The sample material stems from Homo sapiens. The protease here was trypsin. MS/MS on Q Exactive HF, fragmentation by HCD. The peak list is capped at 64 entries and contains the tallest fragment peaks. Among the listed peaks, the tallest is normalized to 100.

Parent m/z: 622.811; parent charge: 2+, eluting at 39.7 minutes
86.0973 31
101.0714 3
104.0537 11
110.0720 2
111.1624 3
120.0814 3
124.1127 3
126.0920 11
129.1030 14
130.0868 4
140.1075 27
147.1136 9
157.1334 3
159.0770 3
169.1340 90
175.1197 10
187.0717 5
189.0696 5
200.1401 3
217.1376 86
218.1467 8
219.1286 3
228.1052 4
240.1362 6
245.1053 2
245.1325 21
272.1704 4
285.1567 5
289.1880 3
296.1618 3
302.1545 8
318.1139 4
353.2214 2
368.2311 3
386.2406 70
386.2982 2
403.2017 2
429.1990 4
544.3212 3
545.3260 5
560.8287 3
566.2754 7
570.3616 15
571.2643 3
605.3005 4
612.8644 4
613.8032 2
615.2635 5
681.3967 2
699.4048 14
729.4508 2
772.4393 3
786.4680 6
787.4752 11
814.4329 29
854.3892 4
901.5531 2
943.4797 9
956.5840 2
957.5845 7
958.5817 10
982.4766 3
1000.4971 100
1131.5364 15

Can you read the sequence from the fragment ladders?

The 2+ precursor ion, m/z 622.811, has neutral mass 1243.607 Da.

y series, read from the C-terminus, beginning at water plus a proton (19.018):
y1 147.1136: +128.0958 = K
y3 289.1880: +142.0744 = maybe A + A
y4 386.2406: +97.0526 = P
y 570.3616: +184.1210 = a gap consistent with A + L/I
y 699.4048: +129.0432 = E
y 814.4329: +115.0281 = D
y 943.4797: +129.0468 = E
y 1000.4971: +57.0174 = G
y 1131.5364: +131.0393 = M
Going from the last y ion to the whole peptide (MH+): 113.08 = L/I

Reading the b ions from the N-terminus, with a proton (1.007) as the start:
b2 245.1325: +244.1252 = a gap consistent with F + P, or L/I + M
b3 302.1545: +57.0220 = G

From these steps alone: LMGEDE(184.1210 Da)P(142.0744 Da)K. I and L are not distinguished.

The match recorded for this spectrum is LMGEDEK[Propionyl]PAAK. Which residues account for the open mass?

K[Propionyl] accounts for the 184.1210 gap (calc. 184.121).
AA accounts for the 142.0744 gap (calc. 142.074).
Calculated mass 1243.612 Da; observed 1243.607 Da.

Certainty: 0.90
Peak identities: {"86.0973": "immonium L/I", "104.0537": "immonium M", "129.1030": "y1-H2O", "130.0868": "y1-NH3", "147.1136": "y1", "159.0770": "int. GE-CO", "187.0717": "int. GE", "189.0696": "int. MG", "200.1401": "y2-H2O", "217.1376": "a2", "240.1362": "int. PAA", "245.1325": "b2", "289.1880": "y3", "302.1545": "b3", "318.1139": "int. MGE", "353.2214": "int. K[Propionyl]PA", "368.2311": "y4-H2O", "386.2406": "y4", "429.1990": "int. DEK[Propionyl]", "566.2754": "y10++", "570.3616": "y5", "681.3967": "y6-H2O", "699.4048": "y6", "814.4329": "y7", "943.4797": "y8", "1000.4971": "y9", "1131.5364": "y10"}